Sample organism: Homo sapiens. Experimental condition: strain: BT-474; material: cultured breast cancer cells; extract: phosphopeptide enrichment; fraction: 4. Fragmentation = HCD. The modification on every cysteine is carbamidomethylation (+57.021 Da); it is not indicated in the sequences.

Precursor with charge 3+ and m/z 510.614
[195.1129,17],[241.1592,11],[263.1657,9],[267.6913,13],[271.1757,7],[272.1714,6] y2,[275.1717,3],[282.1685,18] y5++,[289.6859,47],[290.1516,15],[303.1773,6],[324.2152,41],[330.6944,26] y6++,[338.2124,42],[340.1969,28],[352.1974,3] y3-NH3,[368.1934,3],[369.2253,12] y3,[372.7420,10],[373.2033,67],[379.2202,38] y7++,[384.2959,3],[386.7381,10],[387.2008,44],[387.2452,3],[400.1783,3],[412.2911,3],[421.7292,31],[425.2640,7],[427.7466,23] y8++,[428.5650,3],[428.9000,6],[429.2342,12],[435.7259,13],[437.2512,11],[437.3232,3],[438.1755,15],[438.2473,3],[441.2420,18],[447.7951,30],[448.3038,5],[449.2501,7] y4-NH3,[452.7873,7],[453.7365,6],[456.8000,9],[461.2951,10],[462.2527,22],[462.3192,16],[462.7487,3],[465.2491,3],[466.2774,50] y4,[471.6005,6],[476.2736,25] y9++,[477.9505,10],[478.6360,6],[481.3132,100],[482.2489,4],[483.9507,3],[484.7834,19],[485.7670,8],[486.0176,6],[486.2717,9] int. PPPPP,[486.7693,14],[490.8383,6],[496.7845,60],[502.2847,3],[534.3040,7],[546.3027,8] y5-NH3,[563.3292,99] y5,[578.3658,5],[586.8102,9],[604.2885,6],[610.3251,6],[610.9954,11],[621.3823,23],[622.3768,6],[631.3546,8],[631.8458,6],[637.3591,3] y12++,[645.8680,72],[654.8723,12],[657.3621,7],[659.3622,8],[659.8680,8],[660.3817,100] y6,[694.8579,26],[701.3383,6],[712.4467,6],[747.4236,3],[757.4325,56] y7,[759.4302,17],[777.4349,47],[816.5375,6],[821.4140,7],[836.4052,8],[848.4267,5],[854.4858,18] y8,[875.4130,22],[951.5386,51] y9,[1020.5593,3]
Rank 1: QQQPPPPPPPPPPR (confidence 99%)
PTMs: none
Theoretical neutral mass: 1528.8150 Da
Share of listed intensity explained: 31%
Bond coverage: 9 of 13
Protein: Serine/threonine-protein kinase SIK2 (SIK2, Q9H0K1)
Species: Homo sapiens
Precursor neutral mass: 1528.820 Da
Residues the ladder does not order: Q3-P5, P13-R14